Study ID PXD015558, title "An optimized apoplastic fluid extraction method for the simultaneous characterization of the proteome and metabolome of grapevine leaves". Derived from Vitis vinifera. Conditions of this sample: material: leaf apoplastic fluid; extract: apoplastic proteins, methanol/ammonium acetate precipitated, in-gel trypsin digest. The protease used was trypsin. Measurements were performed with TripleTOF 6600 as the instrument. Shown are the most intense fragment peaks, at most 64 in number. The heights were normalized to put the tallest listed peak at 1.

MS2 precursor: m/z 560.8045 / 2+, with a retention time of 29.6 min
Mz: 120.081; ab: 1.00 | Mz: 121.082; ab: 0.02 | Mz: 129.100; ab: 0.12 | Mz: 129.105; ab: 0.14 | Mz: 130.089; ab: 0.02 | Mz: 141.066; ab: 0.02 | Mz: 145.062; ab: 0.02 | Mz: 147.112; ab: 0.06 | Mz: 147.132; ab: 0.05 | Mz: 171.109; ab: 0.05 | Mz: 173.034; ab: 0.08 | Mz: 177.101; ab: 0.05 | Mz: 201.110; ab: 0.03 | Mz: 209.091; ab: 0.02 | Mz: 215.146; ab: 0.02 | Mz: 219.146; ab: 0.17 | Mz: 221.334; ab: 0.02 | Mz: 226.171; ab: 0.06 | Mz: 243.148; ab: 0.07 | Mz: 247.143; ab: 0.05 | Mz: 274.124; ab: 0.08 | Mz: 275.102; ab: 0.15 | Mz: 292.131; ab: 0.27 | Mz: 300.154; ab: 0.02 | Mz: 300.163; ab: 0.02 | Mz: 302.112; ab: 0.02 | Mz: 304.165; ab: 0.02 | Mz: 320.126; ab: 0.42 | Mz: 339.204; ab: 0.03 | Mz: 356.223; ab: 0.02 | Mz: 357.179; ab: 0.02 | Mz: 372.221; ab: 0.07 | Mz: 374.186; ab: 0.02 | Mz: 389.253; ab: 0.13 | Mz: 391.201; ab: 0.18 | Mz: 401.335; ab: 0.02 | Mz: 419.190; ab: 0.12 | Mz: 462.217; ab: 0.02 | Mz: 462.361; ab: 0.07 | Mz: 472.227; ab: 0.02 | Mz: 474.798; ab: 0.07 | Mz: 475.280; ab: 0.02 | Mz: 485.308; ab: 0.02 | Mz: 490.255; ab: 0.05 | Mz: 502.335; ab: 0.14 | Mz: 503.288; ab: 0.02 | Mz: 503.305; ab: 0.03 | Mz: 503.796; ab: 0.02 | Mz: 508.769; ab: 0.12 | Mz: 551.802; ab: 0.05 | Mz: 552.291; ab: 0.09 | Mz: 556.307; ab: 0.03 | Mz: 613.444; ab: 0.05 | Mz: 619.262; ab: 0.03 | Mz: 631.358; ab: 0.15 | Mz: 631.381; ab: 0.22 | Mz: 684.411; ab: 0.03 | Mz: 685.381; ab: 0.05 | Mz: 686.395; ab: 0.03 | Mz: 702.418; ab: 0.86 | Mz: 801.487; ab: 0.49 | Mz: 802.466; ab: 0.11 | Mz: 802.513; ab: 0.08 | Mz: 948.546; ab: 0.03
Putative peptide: DGFVAELNKK
Conf.: confident, 99%
Alternatives: -
PTMs: none
Molecular formula: C50H81N13O16
Calculated monoisotopic mass: 1119.5924 Da
Mass error: +1.8 ppm
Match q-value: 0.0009
Protein: Basic secretory protease (CK203_023804, A0A438E9W8)
Species: Vitis vinifera
Precursor neutral mass: 1119.594 Da
Order not fixed by the main ion series: N8-K9
Marked peaks:
147.112	y1
389.253	y3
502.335	y4
631.381	y5
702.418	y6
801.487	y7
948.546	y8
503.288	y9^2
320.126	b3
419.190	b4
619.262	b6
129.100	y1-H2O
130.089	y1-NH3
372.221	y3-NH3
485.308	y4-NH3
684.411	y6-H2O
685.381	y6-NH3
302.112	b3-H2O
472.227	b5-H2O
145.062	a2
292.131	a3
391.201	a4
551.802	parent-H2O^2
552.291	parent-NH3^2
171.109	internal VA
215.146	internal NK-CO
219.146	internal FV-CO
243.148	internal NK
247.143	internal FV
300.154	internal VAE
304.165	internal GFV
356.223	internal LNK
357.179	internal ELN
120.081	imm(F)
121.082	imm(F) isotope
503.796	y9^2 isotope
686.395	y6-NH3 isotope